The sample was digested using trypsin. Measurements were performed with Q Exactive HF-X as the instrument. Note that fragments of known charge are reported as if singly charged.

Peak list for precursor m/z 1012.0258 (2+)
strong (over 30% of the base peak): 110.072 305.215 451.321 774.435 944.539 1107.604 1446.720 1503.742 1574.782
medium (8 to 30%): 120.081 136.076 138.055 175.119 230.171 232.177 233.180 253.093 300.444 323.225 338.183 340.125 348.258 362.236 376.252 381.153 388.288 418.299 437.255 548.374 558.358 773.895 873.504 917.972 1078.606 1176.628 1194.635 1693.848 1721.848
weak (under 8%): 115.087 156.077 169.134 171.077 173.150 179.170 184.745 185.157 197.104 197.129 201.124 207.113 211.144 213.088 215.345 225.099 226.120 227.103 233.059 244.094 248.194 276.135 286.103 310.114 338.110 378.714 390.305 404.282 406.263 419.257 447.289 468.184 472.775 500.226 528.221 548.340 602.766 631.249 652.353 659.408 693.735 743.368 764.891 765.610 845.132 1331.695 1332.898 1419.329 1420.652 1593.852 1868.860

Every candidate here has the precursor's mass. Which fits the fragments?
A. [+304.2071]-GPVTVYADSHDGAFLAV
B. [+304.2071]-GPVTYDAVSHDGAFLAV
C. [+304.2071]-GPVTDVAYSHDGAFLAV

Result: C, [+304.2071]-GPVTDVAYSHDGAFLAV.

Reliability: near certain
Marked peaks: b1 = 362.236, b3 = 558.358, b4 = 659.408, b5 = 774.435, b6 = 873.504, b7 = 944.539, b8 = 1107.604, b9 = 1194.635, b10 = 1331.695, b11 = 1446.720, b12 = 1503.742, b13 = 1574.782, b14 = 1721.848, b15^2 = 917.972, b9-18 = 1176.628, b12-18^2 = 743.368, a14 = 1693.848, int(PV-28) = 169.134, int(SH-28) = 197.104, int(PV) = 197.129, int(VT) = 201.124, int(SH) = 225.099, int(DGA) = 244.094, int(HD) = 253.093, int(GAF) = 276.135, int(HDG) = 310.114, int(SHD) = 340.125, int(HDGA) = 381.153, Imm-H = 110.072, Imm-F = 120.081, Imm-Y = 136.076, intact tag = 305.215